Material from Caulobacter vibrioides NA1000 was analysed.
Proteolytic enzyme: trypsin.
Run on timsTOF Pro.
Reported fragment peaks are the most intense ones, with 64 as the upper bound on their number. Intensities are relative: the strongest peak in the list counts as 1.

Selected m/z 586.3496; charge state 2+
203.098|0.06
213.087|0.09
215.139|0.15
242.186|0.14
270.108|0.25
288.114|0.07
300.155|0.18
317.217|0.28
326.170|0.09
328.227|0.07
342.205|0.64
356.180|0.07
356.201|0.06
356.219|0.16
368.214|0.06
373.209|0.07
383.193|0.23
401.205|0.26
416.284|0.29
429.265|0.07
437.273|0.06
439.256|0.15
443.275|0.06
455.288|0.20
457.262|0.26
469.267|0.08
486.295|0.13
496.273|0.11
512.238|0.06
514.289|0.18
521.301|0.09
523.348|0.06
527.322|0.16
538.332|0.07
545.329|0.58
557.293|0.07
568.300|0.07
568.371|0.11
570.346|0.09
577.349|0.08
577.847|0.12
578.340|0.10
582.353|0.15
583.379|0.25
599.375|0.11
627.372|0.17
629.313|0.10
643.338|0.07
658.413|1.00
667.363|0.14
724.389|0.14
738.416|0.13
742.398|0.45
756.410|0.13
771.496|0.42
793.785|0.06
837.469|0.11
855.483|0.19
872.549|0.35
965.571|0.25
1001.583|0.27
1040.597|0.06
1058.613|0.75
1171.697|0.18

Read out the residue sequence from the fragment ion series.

With a charge of 2+, the precursor at m/z 586.3496 amounts to 1170.685 Da as a neutral molecule.

y-ion ladder, read starting at the C-terminus, from H2O plus a proton (19.018):
y(n) 317.217: +298.199 = a gap of unknown composition
y(n) 416.284: +99.067 = V
y(n) 545.329: +129.045 = E
y(n) 658.413: +113.084 = L/I
y(n) 771.496: +113.083 = L/I
y(n) 872.549: +101.053 = T
y(n) 1001.583: +129.034 = E
y(n) 1058.613: +57.030 = G
From the last y ion to the whole peptide (MH+): 113.08 = L/I

b-ion series, N-terminus onward, starting at 1.007 (a proton):
b(n) 300.155: +299.148 = possibly L/I + W
b(n) 401.205: +101.050 = T
b(n) 514.289: +113.084 = L/I
b(n) 627.372: +113.083 = L/I
b(n) 756.410: +129.038 = E
b(n) 855.483: +99.073 = V
The last b ion falls 298.20 short of MH+ minus water, which corresponds to a gap of unknown composition

Result: LGETLLEV[gap 298.199], incomplete where a mass is shown. Each L may be isoleucine.

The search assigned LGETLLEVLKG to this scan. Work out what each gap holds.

- LKG: calculated 298.200, observed 298.199
Whole peptide: calculated 1170.686 Da, measured 1170.685.

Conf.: confident
Assignments: 658.413 is y6 | 1058.613 is y10 | 342.205 is internal-LEV | 545.329 is y5 | 771.496 is y7 | 872.549 is y8 | 416.284 is y4 | 317.217 is y3 | 1001.583 is y9 | 401.205 is b4 | 457.262 is internal-ETLL | 383.193 is b4-H2O | 455.288 is internal-LLEV | 855.483 is b8 | 514.289 is b5 | 1171.697 is parent | 300.155 is b3 | 627.372 is b6 | 527.322 is y5-H2O | 356.219 is internal-LLE | 215.139 is internal-TL | 242.186 is internal-LK | 486.295 is a5 | 756.410 is b7 | 738.416 is b7-H2O | 577.847 is parent-NH3++ | 599.375 is a6 | 496.273 is b5-H2O | 837.469 is b8-H2O | 521.301 is y10-NH3++ | 577.349 is parent-H2O++ | 373.209 is a4 | 1040.597 is y10-H2O